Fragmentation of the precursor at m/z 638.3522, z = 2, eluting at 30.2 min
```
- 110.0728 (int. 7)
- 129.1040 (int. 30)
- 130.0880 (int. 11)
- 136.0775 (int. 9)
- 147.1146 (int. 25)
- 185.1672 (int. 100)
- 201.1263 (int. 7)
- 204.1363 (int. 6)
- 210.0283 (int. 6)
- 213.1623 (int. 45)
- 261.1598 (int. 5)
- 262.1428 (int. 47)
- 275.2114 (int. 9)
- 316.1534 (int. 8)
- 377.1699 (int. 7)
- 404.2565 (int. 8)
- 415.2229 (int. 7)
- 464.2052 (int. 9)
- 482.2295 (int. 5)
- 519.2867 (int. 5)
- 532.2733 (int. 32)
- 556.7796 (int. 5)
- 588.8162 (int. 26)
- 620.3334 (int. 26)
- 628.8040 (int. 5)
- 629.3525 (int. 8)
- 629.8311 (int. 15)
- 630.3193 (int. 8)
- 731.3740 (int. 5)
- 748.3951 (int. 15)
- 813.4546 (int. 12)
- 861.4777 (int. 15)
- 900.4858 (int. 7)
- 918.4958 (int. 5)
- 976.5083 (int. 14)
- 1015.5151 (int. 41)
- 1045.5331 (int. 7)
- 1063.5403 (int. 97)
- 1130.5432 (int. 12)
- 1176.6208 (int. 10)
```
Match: VLSDLQTDEKK
Probability: 99%
Mods: none | Mass error: +14.1 ppm | Intensity explained: 70% | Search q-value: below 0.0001 | Protein match: P-type Ca(2+) transporter (KII88_09400, A0AB35G163) | Position in protein: 14-24 | Protein's organism: Leuconostoc gelidum | Precursor neutral mass: 1274.690 Da | Order taken from the database: none
Peak labels: 185.1672 [a2], 1063.5403 [y9], 213.1623 [b2], 532.2733 [y9²⁺], 129.1040 [y1-H2O], 588.8162 [y10²⁺], 620.3334 [y5], 147.1146 [y1], 861.4777 [y7], 748.3951 [y6], 976.5083 [y8], 130.0880 [y1-NH3], 1176.6208 [y10], 275.2114 [y2], 316.1534 [LSD internal], 404.2565 [y3], 415.2229 [b4], 1045.5331 [y9-H2O], 201.1263 [LS internal], 519.2867 [y4], 556.7796 [b10-NH3²⁺]

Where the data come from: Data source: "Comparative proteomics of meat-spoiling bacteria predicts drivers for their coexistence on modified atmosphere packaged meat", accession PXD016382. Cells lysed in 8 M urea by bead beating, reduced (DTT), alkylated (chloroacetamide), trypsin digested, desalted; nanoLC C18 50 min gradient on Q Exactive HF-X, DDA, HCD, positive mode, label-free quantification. Recorded for this sample: material: bacterial cells; medium: meat simulation medium; time: exponential growth phase. Cleavage enzyme: trypsin. The spectra come from Q Exactive HF-X, and fragmentation was by HCD.